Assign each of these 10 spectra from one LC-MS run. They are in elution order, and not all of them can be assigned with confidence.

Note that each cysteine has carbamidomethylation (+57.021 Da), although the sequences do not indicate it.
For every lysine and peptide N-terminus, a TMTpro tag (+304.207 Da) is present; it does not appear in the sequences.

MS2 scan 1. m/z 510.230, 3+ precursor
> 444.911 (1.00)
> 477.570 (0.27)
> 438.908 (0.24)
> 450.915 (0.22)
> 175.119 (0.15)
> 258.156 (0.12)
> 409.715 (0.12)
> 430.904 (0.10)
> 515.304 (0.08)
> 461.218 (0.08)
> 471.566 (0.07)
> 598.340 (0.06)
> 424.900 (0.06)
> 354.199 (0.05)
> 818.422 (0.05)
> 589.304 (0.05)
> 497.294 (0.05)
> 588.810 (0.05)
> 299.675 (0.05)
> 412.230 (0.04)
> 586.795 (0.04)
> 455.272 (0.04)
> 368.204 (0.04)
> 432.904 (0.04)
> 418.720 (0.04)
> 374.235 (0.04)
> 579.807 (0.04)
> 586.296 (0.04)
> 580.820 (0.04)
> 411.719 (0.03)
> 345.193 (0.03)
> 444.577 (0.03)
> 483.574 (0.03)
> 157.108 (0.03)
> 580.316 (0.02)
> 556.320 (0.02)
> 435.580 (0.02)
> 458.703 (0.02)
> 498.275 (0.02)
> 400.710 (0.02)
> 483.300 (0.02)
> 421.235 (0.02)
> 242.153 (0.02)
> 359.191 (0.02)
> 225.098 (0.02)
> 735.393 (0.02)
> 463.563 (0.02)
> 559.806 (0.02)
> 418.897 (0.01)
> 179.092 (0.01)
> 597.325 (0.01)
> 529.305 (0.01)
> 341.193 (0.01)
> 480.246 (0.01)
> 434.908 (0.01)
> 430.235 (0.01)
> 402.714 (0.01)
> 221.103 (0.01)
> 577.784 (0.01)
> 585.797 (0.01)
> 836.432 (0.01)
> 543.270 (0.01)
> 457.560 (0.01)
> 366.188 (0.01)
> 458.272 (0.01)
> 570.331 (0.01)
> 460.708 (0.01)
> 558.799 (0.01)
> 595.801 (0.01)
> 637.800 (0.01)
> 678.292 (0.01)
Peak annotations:
mz,ion
157.108,y1-H2O
175.119,y1
258.156,y4++
299.675,y5-H3PO4++
341.193,int PSR
368.204,b4-H3PO4++
411.719,y7-H3PO4++
458.703,b5-H3PO4++
460.708,y7++
477.570,parent-H3PO4+++
480.246,y8-H3PO4++
497.294,y4-H2O
498.275,y4-NH3
515.304,y4
598.340,y5-H3PO4
678.292,b3-H2O
735.393,b4-H3PO4
Possible peptides:
1. S(ph)HSHT(ph)PSRR (fairly confident)
2. SHS(ph)HT(ph)PSRR (doubtful)
Modified residues: phosphorylation on S1 and phosphorylation on T5
Molecular formula: C50[13C]7H96N20[15N]2O23P2
Intensity explained: 25%
Cleavages seen: 3 of 8
Order not fixed by the main ion series: S1-H2, S3-T5, P6-R8

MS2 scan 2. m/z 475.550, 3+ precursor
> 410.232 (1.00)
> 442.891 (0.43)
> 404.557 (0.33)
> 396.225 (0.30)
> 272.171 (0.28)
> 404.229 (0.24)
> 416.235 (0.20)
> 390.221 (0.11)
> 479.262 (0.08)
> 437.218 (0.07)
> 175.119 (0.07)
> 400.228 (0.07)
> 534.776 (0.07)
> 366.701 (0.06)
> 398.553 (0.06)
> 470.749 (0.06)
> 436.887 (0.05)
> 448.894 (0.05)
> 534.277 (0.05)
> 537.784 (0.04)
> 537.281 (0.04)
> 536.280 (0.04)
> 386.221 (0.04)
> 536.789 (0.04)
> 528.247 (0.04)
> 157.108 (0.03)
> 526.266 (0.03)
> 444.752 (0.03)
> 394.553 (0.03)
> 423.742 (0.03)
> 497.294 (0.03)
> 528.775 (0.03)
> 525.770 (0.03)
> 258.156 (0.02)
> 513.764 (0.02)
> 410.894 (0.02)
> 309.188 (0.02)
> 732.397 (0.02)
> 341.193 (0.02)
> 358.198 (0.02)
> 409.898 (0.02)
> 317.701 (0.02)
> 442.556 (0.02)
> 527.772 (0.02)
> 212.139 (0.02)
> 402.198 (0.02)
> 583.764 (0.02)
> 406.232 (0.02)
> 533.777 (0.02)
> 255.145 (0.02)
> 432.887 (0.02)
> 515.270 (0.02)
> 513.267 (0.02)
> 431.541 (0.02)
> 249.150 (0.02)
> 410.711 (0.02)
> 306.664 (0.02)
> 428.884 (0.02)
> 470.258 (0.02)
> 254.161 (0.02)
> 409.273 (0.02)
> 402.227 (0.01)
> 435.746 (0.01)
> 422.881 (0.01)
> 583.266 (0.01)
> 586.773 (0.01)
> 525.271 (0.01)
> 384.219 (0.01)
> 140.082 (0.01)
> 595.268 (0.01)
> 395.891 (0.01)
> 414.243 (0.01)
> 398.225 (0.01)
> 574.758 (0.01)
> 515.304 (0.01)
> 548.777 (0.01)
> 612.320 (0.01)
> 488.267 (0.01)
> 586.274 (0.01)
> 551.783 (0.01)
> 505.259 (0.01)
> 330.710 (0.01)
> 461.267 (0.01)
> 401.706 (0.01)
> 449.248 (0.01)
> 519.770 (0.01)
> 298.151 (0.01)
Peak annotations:
mz,ion
157.108,y1-H2O
175.119,y1
249.150,y4-H3PO4++
254.161,y2-H2O
255.145,y2-NH3
272.171,y2
306.664,y5-H3PO4++
309.188,b3-H3PO4++
341.193,y3-H3PO4
366.701,b4-H3PO4++
442.891,parent-H3PO4+++
444.752,b5-H3PO4++
461.267,b2-H3PO4
497.294,y4-H3PO4
515.270,int SRDR
528.247,b6-H3PO4++
595.268,y4
612.320,y5-H3PO4
732.397,b4-H3PO4
Possible peptides:
1. S(ph)SRDRS(ph)PR (leaning)
2. SS(ph)RDRS(ph)PR (doubtful)

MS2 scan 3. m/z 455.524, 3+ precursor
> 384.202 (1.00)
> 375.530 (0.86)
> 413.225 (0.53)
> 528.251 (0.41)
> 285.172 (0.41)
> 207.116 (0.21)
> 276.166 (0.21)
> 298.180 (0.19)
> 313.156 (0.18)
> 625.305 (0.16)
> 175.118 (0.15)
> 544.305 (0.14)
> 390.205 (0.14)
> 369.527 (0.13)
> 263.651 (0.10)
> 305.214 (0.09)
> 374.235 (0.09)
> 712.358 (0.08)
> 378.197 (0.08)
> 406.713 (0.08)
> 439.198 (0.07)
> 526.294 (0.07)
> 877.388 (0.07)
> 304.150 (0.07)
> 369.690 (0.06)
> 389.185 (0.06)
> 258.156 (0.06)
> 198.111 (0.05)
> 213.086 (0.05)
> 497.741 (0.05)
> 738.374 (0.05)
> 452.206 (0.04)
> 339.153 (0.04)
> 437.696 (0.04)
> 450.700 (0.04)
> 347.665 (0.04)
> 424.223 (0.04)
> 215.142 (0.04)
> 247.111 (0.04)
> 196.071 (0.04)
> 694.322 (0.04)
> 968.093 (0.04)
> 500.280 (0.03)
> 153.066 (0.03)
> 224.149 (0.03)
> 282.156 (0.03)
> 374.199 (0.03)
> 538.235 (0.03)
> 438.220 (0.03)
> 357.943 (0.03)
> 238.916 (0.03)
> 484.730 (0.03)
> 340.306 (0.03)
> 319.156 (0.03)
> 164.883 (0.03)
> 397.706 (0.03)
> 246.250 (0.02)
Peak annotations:
mz,ion
175.118,y1
198.111,y3-H2O++
207.116,y3++
258.156,y2-H2O
276.166,y2
304.150,y5-H2O++
305.214,tag ion
313.156,y5++
347.665,y6-H3PO4++
413.225,y3
528.251,y4
625.305,y5
694.322,y6-H3PO4
Possible peptides:
1. S(ph)TS(ph)PDHTR (tentative)
2. ST(ph)S(ph)PDHTR (tentative)

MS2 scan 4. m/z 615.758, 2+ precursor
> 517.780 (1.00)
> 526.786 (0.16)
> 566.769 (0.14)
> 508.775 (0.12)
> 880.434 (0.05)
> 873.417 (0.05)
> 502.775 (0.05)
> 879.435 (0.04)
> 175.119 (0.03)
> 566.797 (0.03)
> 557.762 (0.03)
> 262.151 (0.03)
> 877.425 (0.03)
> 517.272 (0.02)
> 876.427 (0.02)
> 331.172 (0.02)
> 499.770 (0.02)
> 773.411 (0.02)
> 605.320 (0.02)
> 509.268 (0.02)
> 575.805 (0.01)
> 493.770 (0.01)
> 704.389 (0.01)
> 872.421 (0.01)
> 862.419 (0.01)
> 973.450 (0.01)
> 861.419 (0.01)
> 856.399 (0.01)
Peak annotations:
mz,ion
175.119,y1
262.151,y2
331.172,y3-H3PO4
517.272,y5-H3PO4
566.769,parent-H3PO4++
605.320,b4-H3PO4
704.389,b5-H3PO4
Possible peptides:
1. S(ph)GSSVS(ph)SR (tentative)
2. SGS(ph)SVS(ph)SR (doubtful)

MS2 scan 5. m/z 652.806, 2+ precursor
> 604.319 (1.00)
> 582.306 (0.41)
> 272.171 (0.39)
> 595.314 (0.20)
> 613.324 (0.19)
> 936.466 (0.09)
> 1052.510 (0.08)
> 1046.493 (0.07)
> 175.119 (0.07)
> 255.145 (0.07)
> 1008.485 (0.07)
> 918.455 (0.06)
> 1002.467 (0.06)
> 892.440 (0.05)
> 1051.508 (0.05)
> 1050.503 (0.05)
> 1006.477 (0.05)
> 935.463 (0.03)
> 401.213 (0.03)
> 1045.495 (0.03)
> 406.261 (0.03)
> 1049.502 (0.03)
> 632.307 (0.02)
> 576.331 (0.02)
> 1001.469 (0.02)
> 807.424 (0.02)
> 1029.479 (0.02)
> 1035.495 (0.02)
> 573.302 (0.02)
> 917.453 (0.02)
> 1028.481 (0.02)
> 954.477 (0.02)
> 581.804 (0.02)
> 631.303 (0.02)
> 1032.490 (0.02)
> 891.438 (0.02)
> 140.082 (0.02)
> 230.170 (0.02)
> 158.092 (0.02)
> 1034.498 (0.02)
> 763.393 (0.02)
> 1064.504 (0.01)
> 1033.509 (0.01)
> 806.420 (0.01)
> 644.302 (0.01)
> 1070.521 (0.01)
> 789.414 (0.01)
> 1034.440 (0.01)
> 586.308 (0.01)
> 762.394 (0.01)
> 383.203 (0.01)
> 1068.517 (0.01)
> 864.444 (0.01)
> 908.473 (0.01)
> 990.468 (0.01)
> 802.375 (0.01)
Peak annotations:
mz,ion
158.092,y1-NH3
175.119,y1
255.145,y2-NH3
272.171,y2
383.203,y3-H2O
401.213,y3
406.261,b1
576.331,b3-H3PO4
631.303,y5
806.420,b5-H3PO4
935.463,b6-H3PO4
Possible peptides:
1. TTS(ph)TEEPR (leaning)
2. TT(ph)STEEPR (doubtful)

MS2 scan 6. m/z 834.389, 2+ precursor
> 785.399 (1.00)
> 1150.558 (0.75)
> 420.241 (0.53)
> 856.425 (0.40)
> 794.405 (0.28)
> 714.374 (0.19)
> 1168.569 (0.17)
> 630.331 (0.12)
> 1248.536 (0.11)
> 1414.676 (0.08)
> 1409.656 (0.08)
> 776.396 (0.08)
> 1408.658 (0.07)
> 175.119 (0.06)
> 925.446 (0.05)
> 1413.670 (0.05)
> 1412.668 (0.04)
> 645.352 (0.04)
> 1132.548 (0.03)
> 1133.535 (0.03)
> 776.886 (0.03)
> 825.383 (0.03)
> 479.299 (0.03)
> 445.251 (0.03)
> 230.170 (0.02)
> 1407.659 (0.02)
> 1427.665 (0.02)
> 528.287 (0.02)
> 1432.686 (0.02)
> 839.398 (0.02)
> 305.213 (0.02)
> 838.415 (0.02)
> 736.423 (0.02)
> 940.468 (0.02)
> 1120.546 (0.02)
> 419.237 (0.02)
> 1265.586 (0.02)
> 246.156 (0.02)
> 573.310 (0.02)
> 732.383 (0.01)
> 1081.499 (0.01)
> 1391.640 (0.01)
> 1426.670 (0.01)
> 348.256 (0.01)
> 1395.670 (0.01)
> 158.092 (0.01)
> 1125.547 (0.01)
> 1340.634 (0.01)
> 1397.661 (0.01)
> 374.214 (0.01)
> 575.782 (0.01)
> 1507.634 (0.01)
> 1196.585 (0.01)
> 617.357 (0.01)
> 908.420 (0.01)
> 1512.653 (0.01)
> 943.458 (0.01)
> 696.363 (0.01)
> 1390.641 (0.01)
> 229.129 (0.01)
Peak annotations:
mz,ion
158.092,y1-NH3
175.119,y1
229.129,y2-NH3
246.156,y2
305.213,tag ion
374.214,y3
420.241,b1
445.251,y4
573.310,y5
575.782,y11-H3PO4++
617.357,a3
630.331,y6
645.352,b3
714.374,b4-H3PO4
785.399,parent-H3PO4++
825.383,parent-H2O++
838.415,y8-H2O
839.398,y8-NH3
856.425,y8
925.446,y9-H3PO4
940.468,b6-H3PO4
1125.547,b8-H3PO4
1150.558,y11-H3PO4
1196.585,b9-H3PO4
1248.536,y11
1395.670,b11-H3PO4
Possible peptides:
1. DPQS(ph)PEGQAQAR (confident)
Modified residues: phosphorylation on S4
Molecular formula: C59[13C]7H108N19[15N]2O27P
Intensity explained: 73%
Cleavages seen: 9 of 11
Order not fixed by the main ion series: P2-Q3, P5-E6

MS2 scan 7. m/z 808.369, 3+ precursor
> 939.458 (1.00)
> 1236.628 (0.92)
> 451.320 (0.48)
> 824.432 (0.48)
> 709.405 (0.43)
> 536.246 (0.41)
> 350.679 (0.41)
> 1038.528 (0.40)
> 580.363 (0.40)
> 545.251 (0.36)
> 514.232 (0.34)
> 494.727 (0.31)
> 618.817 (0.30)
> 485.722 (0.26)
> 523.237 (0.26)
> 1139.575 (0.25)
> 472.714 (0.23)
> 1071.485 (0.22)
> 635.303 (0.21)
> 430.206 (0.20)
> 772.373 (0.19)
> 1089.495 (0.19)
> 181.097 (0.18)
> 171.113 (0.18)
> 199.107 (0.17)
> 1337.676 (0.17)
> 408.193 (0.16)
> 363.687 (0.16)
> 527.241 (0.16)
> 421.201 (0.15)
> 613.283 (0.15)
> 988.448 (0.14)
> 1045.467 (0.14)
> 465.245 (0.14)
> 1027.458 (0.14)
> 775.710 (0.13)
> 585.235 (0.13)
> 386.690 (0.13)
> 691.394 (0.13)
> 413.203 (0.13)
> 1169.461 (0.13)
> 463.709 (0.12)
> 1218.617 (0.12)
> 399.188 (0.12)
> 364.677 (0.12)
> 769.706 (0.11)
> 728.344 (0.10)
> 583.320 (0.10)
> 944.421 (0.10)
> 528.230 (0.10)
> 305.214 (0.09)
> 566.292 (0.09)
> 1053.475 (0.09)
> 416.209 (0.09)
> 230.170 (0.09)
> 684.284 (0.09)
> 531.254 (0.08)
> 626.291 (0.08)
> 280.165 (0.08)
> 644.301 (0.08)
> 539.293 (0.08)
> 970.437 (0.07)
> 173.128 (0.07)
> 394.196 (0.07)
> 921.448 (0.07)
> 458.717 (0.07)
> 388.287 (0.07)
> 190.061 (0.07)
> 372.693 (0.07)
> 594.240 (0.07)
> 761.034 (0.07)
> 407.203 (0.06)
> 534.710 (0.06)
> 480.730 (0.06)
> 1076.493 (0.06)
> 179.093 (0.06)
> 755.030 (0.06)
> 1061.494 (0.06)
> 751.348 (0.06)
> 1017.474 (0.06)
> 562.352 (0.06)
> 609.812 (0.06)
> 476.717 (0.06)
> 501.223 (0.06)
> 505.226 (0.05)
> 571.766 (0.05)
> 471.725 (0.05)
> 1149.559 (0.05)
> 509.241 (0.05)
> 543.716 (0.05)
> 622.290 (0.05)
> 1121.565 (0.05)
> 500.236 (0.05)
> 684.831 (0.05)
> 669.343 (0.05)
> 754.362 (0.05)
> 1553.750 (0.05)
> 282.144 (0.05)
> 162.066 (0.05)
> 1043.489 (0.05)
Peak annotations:
mz,ion
171.113,int TP-CO
181.097,int TP-H2O
199.107,int TP
305.214,tag ion
386.690,b4-H3PO4++
413.203,int PTVD
430.206,b5-H3PO4++
451.320,y1
465.245,b1
494.727,b6-H3PO4++
528.230,int PTVDD
534.710,b6-H2O++
543.716,b6++
545.251,b7-H3PO4++
562.352,y2-H2O
566.292,b2
580.363,y2
585.235,b7-H2O++
594.240,b7++
609.812,y8-H2O++
618.817,y8++
644.301,b9-H3PO4++
669.343,y9++
684.284,b9-H2O++
691.394,y3-H2O
709.405,y3
751.348,b11-H3PO4++
772.373,b4-H3PO4
775.710,parent-H3PO4+++
824.432,y4
921.448,y5-H2O
939.458,y5
988.448,b6-H3PO4
1038.528,y6
1089.495,b7-H3PO4
1121.565,y7-H2O
1139.575,y7
1169.461,b7-H2O
1218.617,y8-H2O
1236.628,y8
1337.676,y9
1553.750,y11
Possible peptides:
1. CTS(ph)HSETPTVDDEEK (confident)
Modified residues: phosphorylation on S3
Molecular formula: C84[13C]14H158N21[15N]4O41PS
Intensity explained: 58%
Cleavages seen: 12 of 14
Order not fixed by the main ion series: S3-H4, S5-E6

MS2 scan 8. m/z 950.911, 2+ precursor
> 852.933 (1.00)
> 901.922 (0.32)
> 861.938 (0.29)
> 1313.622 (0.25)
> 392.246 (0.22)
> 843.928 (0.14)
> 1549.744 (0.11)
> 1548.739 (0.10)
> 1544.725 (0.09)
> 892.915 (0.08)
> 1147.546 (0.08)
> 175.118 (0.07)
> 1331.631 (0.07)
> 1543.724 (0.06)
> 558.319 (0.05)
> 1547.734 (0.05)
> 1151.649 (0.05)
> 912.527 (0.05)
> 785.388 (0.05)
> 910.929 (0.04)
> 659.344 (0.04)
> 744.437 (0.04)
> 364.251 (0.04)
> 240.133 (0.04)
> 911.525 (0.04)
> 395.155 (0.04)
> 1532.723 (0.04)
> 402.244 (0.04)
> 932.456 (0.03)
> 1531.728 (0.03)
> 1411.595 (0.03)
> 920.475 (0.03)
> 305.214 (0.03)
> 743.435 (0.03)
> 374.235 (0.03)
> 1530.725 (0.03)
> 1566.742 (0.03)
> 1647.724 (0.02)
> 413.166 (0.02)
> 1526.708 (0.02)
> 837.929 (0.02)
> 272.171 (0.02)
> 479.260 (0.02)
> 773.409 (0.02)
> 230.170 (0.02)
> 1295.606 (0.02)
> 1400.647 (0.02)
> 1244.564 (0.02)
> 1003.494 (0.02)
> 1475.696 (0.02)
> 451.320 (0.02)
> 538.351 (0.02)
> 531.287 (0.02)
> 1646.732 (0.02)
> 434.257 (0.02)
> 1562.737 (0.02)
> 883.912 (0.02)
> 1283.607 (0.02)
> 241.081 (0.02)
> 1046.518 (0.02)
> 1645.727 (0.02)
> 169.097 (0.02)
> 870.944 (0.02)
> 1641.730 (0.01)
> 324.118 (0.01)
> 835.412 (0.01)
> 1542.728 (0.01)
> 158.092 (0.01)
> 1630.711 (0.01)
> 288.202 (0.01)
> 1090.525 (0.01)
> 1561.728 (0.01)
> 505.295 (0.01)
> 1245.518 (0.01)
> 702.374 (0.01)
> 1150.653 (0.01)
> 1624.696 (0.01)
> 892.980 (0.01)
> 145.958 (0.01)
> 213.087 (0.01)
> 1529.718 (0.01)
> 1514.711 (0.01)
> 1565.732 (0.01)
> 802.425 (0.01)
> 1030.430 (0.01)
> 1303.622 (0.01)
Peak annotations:
mz,ion
158.092,y1-NH3
175.118,y1
288.202,y2
305.214,tag ion
364.251,a1
392.246,b1
402.244,y3
531.287,y4
558.319,b3-H3PO4
659.344,y5
702.374,b5-H3PO4
773.409,b6-H3PO4
785.388,y7-H3PO4
901.922,parent-H3PO4++
920.475,b7-H3PO4
932.456,y8-H3PO4
1003.494,y9-H3PO4
1030.430,y8
1090.525,y10-H3PO4
1147.546,y11-H3PO4
1245.518,y11
1411.595,y13-H3PO4
Possible peptides:
1. SPS(ph)GSAFGS(ph)QENLR (tentative)
2. S(ph)PSGSAFGS(ph)QENLR (tentative)

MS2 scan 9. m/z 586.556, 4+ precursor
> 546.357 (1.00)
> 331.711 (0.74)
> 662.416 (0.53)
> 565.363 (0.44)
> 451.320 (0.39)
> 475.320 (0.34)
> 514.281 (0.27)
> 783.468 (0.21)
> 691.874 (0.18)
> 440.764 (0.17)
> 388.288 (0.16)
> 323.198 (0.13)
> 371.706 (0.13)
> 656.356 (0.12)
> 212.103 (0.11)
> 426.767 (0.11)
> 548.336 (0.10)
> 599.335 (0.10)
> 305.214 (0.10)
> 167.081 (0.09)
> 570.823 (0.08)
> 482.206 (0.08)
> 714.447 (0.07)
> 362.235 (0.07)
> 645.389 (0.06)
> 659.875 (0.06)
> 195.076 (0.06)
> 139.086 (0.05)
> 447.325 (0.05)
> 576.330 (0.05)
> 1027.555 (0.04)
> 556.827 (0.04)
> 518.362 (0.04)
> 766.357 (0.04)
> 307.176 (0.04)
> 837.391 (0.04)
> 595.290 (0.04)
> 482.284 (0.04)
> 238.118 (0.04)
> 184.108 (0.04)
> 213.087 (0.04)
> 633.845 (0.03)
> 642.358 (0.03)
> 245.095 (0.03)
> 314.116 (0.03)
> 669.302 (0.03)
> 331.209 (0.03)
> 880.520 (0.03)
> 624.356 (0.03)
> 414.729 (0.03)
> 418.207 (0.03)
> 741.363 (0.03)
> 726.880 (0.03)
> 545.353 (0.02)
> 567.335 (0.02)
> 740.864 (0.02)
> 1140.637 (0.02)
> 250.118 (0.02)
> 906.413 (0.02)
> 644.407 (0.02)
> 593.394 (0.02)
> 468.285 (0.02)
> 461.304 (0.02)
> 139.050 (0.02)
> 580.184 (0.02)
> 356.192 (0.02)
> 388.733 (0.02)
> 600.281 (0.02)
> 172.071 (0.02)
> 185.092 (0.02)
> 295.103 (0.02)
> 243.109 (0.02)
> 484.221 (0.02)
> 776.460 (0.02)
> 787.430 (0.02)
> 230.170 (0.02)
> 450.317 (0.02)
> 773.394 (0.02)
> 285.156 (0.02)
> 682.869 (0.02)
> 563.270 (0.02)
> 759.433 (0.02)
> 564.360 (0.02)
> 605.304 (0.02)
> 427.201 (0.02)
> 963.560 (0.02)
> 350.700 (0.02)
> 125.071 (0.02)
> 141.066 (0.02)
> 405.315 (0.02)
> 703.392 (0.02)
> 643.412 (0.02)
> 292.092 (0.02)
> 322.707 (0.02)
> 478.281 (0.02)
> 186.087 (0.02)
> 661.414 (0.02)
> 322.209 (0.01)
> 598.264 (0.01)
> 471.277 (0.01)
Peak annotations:
mz,ion
172.071,int GN
184.108,int NP-CO
186.087,int NA
212.103,int NP
243.109,int GNA
245.095,int PM(ox)
285.156,int LGN
305.214,tag ion
323.198,y3-NH3++
331.711,y3++
356.192,int LGNA
362.235,b1
388.733,y4++
447.325,a2
451.320,y1
475.320,b2
518.362,a3
546.357,b3
548.336,y2-NH3
565.363,y2
580.184,int PAS(ph)PM(ox)
600.281,int PM(ox)LGNA
643.412,b4
644.407,y3-H2O
645.389,y3-NH3
662.416,y3
714.447,b5
759.433,y4-NH3
776.460,y4
783.468,b6-H3PO4
880.520,b7-H3PO4
1027.555,b8-H3PO4
1140.637,b9-H3PO4
Possible peptides:
1. GIAPAS(ph)PM(ox)LGNASNPNK (confident)
Modified residues: phosphorylation on S6 and oxidation on M8
Molecular formula: C85[13C]14H166N23[15N]4O33PS
Intensity explained: 62%
Cleavages seen: 9 of 16
Order not fixed by the main ion series: S6-S13

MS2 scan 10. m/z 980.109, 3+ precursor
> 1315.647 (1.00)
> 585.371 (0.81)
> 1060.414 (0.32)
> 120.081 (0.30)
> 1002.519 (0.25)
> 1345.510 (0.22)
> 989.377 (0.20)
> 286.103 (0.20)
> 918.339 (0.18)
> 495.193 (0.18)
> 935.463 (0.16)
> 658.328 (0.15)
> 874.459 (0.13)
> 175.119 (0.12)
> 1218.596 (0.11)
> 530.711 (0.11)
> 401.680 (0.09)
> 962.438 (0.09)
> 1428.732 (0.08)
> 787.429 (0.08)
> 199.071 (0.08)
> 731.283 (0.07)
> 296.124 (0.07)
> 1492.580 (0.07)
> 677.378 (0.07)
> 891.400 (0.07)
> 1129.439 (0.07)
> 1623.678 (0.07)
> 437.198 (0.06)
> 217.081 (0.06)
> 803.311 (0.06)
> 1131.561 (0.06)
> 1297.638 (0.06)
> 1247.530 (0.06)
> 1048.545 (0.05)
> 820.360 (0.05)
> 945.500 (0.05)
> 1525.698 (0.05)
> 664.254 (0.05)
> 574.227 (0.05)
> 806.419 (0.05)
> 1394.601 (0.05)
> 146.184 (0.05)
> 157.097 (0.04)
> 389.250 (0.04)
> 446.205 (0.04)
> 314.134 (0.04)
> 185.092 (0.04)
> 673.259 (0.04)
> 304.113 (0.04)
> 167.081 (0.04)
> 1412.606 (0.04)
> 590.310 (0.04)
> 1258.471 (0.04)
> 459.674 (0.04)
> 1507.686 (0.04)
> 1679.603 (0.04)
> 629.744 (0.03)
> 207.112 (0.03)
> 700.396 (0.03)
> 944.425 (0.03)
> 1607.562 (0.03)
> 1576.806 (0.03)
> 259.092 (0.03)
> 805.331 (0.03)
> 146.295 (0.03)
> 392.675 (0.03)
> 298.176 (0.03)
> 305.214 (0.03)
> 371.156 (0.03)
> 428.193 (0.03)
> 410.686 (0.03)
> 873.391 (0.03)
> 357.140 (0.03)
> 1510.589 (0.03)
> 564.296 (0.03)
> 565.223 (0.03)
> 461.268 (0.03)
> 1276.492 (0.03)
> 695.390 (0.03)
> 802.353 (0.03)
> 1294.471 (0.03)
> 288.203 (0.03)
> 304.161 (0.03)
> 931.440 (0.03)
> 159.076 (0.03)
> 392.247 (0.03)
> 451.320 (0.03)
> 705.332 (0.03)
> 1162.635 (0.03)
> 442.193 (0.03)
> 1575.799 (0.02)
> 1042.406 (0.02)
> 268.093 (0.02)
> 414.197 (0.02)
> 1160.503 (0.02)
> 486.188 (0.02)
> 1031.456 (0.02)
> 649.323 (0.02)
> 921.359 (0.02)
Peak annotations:
mz,ion
120.081,immonium F
157.097,int PS-CO
159.076,int AS
167.081,int PS-H2O
175.119,y1
185.092,int PS
199.071,int SE-H2O
217.081,int SE
286.103,int SES-H2O
288.203,y2
296.124,int PSE-H2O
298.176,int LPS
304.113,int SES
305.214,tag ion
314.134,int PSE
371.156,int PSEG
389.250,y3
392.247,b1
442.193,int PSEGA
461.268,b2-H3PO4
585.371,y5
590.310,b3-H3PO4
649.323,y13-H2O++
658.328,y13++
700.396,y6
705.332,b4-H3PO4
787.429,y7
803.311,b4
820.360,b5-H3PO4
874.459,y8
891.400,b6-H3PO4
918.339,b5
931.440,y18-NH3++
945.500,y9
962.438,b7-H3PO4
989.377,b6
1002.519,y10
1042.406,b7-H2O
1060.414,b7
1129.439,b8-H2O
1131.561,y11
1218.596,y12
1258.471,b9-H2O
1276.492,b9
1297.638,y13-H2O
1315.647,y13
1345.510,b10-H2O
1412.606,b11-H3PO4
1428.732,y14
1492.580,b11-H2O
1510.589,b11
1525.698,b12-H3PO4
1575.799,y15
1576.806,y15 isotope
1623.678,b12
Possible peptides:
1. SS(ph)EDDAASESFLPSEGASSDPVTLR (fairly confident)
2. S(ph)SEDDAASESFLPSEGASSDPVTLR (doubtful)
Modified residues: phosphorylation on S2
Molecular formula: C113[13C]7H190N29[15N]2O52P
Intensity explained: 75%
Cleavages seen: 20 of 24
Order not fixed by the main ion series: S2-D4, S8-E9, P21-V22

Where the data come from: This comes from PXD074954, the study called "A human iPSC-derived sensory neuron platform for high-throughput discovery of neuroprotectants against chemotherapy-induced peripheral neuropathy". Sample organism: Homo sapiens. The study builds a human iPSC-derived sensory neuron model of paclitaxel-induced axon degeneration and screens kinase inhibitors for neuroprotection, identifying STE20 kinases (MAP4K4, MINK1, TNIK) as targets. This dataset holds the 24 high-pH reversed-phase fractions of one TMTpro 18plex phosphoproteome multiplex, in which the compared conditions are mixed within each run. Recorded for this sample: run type: fraction series; extract: Fe-NTA phosphopeptide enrichment; fraction: 17. Peptides were generated by digestion with trypsin. Instrument: Orbitrap Ascend, HCD.